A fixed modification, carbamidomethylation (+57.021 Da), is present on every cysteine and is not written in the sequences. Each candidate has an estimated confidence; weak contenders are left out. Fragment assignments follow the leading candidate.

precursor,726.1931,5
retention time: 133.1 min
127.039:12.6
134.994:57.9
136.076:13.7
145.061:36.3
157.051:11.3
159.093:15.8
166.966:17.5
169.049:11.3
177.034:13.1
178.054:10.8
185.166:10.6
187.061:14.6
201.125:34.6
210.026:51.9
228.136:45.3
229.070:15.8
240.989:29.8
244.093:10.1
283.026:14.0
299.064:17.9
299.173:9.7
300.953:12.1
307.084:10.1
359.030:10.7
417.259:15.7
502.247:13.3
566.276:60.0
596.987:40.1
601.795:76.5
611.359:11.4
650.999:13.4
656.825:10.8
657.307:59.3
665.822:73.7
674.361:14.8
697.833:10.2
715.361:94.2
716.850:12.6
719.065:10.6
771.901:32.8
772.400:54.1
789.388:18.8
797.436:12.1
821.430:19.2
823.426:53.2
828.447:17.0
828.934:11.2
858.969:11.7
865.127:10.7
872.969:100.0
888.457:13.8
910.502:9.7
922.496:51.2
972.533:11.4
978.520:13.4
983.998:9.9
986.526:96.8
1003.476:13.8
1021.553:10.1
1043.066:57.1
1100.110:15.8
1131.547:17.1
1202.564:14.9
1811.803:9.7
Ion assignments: 159.09 is Imm-W | 228.14 is VQ internal | 244.09 is GAD internal | 299.17 is VQA internal | 417.26 is y_3 | 502.25 is y_9(2+) | 566.28 is y_11(2+) | 601.80 is y_12(2+) | 611.36 is b_6 | 656.83 is y_13-H2O(2+) | 657.31 is y_13-NH3(2+) | 665.82 is y_13(2+) | 674.36 is y_6 | 715.36 is y_14(2+) | 771.90 is y_15(2+) | 772.40 is y_15(2+)+i | 789.39 is y_7 | 797.44 is b_7 | 823.43 is b_16(2+) | 828.45 is y_16(2+) | 872.97 is b_17(2+) | 888.46 is y_8 | 922.50 is b_18(2+) | 986.53 is b_19(2+) | 1003.48 is y_9 | 1043.07 is b_20(2+) | 1131.55 is y_11 | 1202.56 is y_12
Ranked matches: {"KGNTPLWLAANGGHLDVVQLLVQAGADVDAADNRK": "very strong, 99%"}
Chemical formula: C158H256N48O50; Calculated monoisotopic mass: 3625.8965 Da; Mass error: +9.0 ppm; Backbone bonds with an ion: 16 of 34; Protein: Ankyrin repeat domain-containing protein 17 (ANKRD17, O75179); Organism: Homo sapiens; Observed mass: 3625.929 Da

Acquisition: Sample: Homo sapiens. The peptides come from proteins digested with trypsin. Spectra were acquired by HCD fragmentation.